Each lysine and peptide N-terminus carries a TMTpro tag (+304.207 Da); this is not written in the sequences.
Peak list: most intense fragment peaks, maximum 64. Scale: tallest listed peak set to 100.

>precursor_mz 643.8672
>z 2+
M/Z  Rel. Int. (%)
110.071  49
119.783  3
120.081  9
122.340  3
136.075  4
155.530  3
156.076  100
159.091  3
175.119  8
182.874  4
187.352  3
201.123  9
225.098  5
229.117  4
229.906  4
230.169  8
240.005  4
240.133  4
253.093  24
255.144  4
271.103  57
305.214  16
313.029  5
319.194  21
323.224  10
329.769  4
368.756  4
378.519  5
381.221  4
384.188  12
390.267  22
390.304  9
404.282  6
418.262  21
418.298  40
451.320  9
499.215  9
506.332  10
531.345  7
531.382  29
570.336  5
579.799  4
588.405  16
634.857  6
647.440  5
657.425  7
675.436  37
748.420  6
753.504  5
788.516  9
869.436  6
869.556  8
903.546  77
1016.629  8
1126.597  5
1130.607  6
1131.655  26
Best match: LLGSIDIDH (tentative); or LLGSLDIDH (tentative)
Mass alone cannot separate the I and L versions.
Precursor neutral mass: 1285.720 Da
Fragment assignments for the first candidate: 156.076 = y1, 271.103 = y2, 384.188 = y3, 499.215 = y4, 869.436 = y8, 418.298 = b1, 531.382 = b2, 588.405 = b3, 675.436 = b4, 788.516 = b5, 903.546 = b6, 1016.629 = b7, 1131.655 = b8, 253.093 = y2-H2O, 657.425 = b4-H2O, 390.304 = a1, 647.440 = a4, 634.857 = p-H2O++, 201.123 = int SI, 229.117 = int ID, 110.071 = imm H, 305.214 = tag ion

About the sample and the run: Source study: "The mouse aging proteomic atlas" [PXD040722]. Material from Mus musculus was analysed. Sample details: strain: C57BL/6J; genotype: wild type; mixed in run: ages 6, 15, 24 and 30 months. Digestion enzyme: trypsin. Recorded on Orbitrap Fusion Lumos.